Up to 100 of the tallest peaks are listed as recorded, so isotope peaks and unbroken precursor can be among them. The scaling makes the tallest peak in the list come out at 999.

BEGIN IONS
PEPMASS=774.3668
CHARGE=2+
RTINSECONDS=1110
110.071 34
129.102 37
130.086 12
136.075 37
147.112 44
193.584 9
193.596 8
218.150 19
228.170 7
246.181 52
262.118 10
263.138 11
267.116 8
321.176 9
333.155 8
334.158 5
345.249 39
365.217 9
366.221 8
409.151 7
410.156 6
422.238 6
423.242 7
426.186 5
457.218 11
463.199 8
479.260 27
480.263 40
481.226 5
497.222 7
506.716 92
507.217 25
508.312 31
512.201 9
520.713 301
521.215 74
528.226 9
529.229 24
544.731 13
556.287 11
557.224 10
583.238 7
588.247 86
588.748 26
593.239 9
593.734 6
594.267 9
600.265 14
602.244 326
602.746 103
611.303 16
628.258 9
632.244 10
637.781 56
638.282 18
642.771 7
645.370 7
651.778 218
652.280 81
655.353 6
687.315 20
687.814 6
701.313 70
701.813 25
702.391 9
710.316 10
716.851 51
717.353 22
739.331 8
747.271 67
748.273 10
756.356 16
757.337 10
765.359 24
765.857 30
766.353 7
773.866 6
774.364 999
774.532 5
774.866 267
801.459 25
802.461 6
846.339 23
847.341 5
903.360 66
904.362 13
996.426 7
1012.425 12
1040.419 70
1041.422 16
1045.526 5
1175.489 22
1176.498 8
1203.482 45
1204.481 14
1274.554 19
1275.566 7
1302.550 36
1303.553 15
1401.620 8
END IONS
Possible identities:
1) DAC(+57.02)REDVGHYVVK (99%)
PTMs: carbamidomethylation on C3 | Formula: C65H102N20O22S | Calculated monoisotopic mass: 1546.7198 Da | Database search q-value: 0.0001 | Source protein: Titin (TTN, Q8WZ42) | Position in protein: 23136-23148 | Species: Homo sapiens | Precursor neutral mass: 1546.719 Da | Order taken from the database: A2-R4
Interpreted peaks: 110.07 [imm(H)], 129.10 [y1-H2O], 130.09 [y1-NH3], 136.08 [imm(Y)], 147.11 [y1], 228.17 [y2-H2O], 246.18 [y2], 263.14 [int(YV)], 345.25 [y3], 457.22 [int(VGHY)], 508.31 [y4], 512.20 [b9-NH3 2+], 520.71 [b9 2+], 521.22 [b9 2+ isotope], 593.24 [b10-H2O 2+], 602.24 [b10 2+], 602.75 [b10 2+ isotope], 632.24 [b5], 642.77 [b11-H2O 2+], 645.37 [y5], 651.78 [b11 2+], 652.28 [b11 2+ isotope], 701.31 [b12 2+], 701.81 [b12 2+ isotope], 702.39 [y6], 716.85 [y12 2+], 717.35 [y12 2+ isotope], 747.27 [b6], 748.27 [b6 isotope], 765.36 [p-H2O 2+], 765.86 [p-NH3 2+], 766.35 [p-NH3 2+ isotope], 774.36 [p 2+], 774.87 [p 2+ isotope], 801.46 [y7], 802.46 [y7 isotope], 846.34 [b7], 847.34 [b7 isotope], 903.36 [b8], 904.36 [b8 isotope], 1012.43 [a9], 1040.42 [b9], 1041.42 [b9 isotope], 1045.53 [y9], 1175.49 [a10], 1176.50 [a10 isotope], 1203.48 [b10], 1204.48 [b10 isotope], 1274.55 [a11], 1275.57 [a11 isotope], 1302.55 [b11], 1303.55 [b11 isotope], 1401.62 [b12]

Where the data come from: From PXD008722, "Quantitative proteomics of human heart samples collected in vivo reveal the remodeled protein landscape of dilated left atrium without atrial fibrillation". The sample was taken from Homo sapiens. Experimental condition: material: right atrium biopsy; clinical group: mitral valve regurgitation; fraction: 4. The protease here was trypsin. Instrument = Q Exactive; fragmentation = HCD.